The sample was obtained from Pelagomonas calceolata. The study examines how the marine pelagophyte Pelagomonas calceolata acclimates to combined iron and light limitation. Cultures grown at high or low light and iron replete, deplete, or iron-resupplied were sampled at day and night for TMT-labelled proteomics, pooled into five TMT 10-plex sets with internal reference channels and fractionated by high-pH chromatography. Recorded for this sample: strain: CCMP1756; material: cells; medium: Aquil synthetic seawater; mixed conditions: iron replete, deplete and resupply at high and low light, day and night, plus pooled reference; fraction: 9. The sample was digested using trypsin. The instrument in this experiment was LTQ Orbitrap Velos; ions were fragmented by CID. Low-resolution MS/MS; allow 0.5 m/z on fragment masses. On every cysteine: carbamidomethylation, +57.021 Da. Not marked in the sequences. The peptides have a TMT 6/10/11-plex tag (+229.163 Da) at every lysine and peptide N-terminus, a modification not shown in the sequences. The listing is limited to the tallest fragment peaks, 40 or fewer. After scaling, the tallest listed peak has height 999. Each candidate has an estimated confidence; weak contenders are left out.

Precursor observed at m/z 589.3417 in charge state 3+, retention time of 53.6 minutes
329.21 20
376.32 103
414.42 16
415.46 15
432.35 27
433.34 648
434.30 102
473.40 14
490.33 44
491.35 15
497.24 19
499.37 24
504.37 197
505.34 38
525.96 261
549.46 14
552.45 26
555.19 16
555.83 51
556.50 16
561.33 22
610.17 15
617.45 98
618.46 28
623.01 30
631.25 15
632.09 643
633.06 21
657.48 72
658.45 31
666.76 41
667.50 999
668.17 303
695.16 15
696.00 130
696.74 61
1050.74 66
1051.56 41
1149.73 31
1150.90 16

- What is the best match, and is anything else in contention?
  ALYTADEGVLAGK - firm

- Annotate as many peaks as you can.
  376.32 y1, 433.34 y2, 434.30 y2 13C, 504.37 y3, 505.34 y3 13C, 525.96 b8 2+, 617.45 y4, 618.46 y4 13C, 623.01 b10-H2O 2+, 632.09 b10 2+, 667.50 b11 2+, 696.00 b12 2+, 1050.74 b8, 1051.56 b8 13C, 1149.73 b9, 1150.90 b9 13C